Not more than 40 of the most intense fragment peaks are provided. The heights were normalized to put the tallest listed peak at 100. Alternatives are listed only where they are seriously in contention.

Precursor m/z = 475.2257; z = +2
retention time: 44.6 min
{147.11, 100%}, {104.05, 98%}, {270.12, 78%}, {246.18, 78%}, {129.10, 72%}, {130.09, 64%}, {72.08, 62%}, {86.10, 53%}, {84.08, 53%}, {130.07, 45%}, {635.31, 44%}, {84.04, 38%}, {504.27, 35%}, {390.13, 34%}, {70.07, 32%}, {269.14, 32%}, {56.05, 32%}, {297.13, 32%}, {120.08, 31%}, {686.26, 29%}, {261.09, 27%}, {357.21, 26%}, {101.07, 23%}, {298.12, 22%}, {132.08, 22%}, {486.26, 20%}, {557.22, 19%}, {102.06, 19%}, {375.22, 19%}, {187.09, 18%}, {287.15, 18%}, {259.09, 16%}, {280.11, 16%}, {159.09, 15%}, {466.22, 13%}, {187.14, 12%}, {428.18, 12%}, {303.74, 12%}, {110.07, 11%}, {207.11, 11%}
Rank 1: QWMEEVK - very high
PTMs: none
Share of listed intensity explained: 71%
Protein match: Phosphoketolase (FTRO_0080320, A0A3F3H105)
Residues: 456-462
Precursor neutral mass: 948.437 Da
Fragment assignments:
72.08  Imm-V
84.04  Imm-E-18
84.08  Imm-K-17
101.07  a1
102.06  Imm-E
104.05  Imm-M
129.10  y1-18
130.09  y1-17
147.11  y1
159.09  Imm-W
246.18  y2
259.09  internal EE
261.09  internal ME
287.15  a2
297.13  b2-18
298.12  b2-17
357.21  y3-18
375.22  y3
390.13  internal MEE
428.18  b3-18
466.22  precursor-18^2
486.26  y4-18
504.27  y4
557.22  b4-18
635.31  y5
686.26  b5-18

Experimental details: The sample was obtained from Fructobacillus tropaeoli. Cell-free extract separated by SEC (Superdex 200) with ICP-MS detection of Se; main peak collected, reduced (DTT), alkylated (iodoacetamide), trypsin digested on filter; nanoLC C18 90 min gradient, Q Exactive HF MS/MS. Experimental condition: strain: CRL 2034; material: cell-free extract; medium: MRSf; time: 24 h growth; extract: size-exclusion chromatography selenium peak fraction, trypsin digest. Protease for the digest: trypsin. These are HCD spectra acquired on Q Exactive HF.